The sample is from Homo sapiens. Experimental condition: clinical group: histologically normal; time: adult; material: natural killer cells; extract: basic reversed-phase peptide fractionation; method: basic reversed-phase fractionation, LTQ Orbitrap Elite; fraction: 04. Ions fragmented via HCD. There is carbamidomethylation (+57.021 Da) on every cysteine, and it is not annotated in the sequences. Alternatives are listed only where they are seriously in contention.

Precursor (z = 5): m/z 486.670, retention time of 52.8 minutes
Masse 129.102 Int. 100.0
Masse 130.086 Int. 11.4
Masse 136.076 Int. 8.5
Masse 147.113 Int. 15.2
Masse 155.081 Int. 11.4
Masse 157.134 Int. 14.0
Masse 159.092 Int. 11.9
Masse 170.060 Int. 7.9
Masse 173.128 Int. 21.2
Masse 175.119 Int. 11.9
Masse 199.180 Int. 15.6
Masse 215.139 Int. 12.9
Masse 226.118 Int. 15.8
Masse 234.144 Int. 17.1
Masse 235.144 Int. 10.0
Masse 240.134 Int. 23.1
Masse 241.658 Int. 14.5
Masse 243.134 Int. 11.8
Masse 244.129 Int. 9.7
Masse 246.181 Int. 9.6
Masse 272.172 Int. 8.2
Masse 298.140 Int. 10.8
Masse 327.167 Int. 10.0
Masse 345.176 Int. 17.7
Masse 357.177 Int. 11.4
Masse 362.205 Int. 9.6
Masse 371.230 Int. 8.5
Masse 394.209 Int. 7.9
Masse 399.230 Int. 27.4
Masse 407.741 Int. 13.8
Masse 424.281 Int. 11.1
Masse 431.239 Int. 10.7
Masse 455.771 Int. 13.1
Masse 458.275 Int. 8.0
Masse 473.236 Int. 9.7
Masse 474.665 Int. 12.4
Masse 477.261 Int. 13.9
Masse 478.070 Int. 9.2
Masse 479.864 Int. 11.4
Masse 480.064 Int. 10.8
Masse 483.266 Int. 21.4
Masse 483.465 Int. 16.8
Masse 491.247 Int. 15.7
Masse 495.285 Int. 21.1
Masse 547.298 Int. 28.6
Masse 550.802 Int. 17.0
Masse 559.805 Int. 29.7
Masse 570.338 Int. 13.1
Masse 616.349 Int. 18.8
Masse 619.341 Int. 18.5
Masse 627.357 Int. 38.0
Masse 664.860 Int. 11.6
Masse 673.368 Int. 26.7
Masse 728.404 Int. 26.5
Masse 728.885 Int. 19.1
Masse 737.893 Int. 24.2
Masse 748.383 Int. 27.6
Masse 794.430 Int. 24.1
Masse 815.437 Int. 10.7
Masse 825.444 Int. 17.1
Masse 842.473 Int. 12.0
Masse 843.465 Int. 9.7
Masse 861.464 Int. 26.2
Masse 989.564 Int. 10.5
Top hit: (carb)-KQKVDSLLENLEKIEKEQSK [99%]
Modifications: carbamylation on the N-terminus
Formula: C104H181N29O37
Theoretical neutral mass: 2428.3173 Da
Cleavages seen: 13 of 19
Measured neutral mass: 2428.314 Da
Peak assignments:
m/z 129.102: y1-H2O
m/z 130.086: y1-NH3
m/z 147.113: y1
m/z 215.139: internal LE-CO
m/z 234.144: y2
m/z 243.134: internal LE
m/z 272.172: a2
m/z 345.176: y3-NH3
m/z 357.177: internal LEN
m/z 362.205: y3
m/z 371.230: internal LEK
m/z 431.239: y7 2+
m/z 473.236: y4-H2O
m/z 483.266: parent-NH3 5+
m/z 483.465: parent-NH3 5+ isotope
m/z 491.247: y4
m/z 495.285: y8 2+
m/z 550.802: y9-H2O 2+
m/z 559.805: y9 2+
m/z 616.349: y10 2+
m/z 619.341: y5
m/z 664.860: y11-NH3 2+
m/z 673.368: y11 2+
m/z 728.885: y12-H2O 2+
m/z 737.893: y12 2+
m/z 748.383: y6
m/z 794.430: y13 2+
m/z 825.444: b7-NH3
m/z 842.473: b7
m/z 843.465: y7-H2O
m/z 861.464: y7
m/z 989.564: y8